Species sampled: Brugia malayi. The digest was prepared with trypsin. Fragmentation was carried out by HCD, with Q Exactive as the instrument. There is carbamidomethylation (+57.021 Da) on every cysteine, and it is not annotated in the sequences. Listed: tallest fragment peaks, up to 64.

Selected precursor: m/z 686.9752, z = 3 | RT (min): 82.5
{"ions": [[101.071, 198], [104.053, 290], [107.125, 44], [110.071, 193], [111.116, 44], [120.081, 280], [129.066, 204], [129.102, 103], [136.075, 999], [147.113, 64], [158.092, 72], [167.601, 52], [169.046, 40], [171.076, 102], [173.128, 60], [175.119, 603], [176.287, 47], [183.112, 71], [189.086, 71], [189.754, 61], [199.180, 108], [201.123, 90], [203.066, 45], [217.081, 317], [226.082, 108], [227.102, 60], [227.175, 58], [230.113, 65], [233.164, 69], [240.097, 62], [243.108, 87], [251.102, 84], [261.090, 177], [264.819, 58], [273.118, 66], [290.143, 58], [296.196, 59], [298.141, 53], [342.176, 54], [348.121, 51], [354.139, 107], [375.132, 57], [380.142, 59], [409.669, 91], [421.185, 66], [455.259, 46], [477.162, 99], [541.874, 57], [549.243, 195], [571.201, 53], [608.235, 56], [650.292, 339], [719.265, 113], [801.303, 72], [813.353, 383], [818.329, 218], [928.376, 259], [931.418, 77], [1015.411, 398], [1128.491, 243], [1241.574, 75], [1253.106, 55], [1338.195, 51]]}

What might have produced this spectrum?
TDMENQVILSDYTQMDR, 99%

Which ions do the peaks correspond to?
136.08 = immonium Y, 175.12 = y1, 1015.41 = y8, 813.35 = y6, 650.29 = y5, 217.08 = b2, 104.05 = immonium M, 928.38 = y7, 1128.49 = y9, 818.33 = b7, 101.07 = immonium Q, 549.24 = y4, 261.09 = ME internal, 719.27 = b6, 199.18 = IL-CO internal, 477.16 = b4, 201.12 = LS internal, 243.11 = NQ internal, 931.42 = b8, 1241.57 = y10, 801.30 = b7-NH3, 158.09 = y1-NH3, 189.09 = a2, 183.11 = LS-H2O internal, 273.12 = y2-NH3, 421.19 = y3, 230.11 = TQ internal, 173.13 = LS-CO internal, 380.14 = DYT internal, 227.18 = IL internal, 290.14 = y2, 375.13 = MEN internal, 342.18 = NQV internal, 348.12 = b3, 455.26 = NQVI internal, 203.07 = SD internal

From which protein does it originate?
T-complex protein 1 subunit delta (Bma-cct-4, A0A1I9G4C8), residues 254 to 270.

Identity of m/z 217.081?
m/z 217.081 is due to b2, that is, the first 2 residues (TD), charge 1+.

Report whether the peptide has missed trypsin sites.
No missed sites.

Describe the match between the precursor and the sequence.
The calculated m/z is 686.9751, so the error is +0.2 ppm.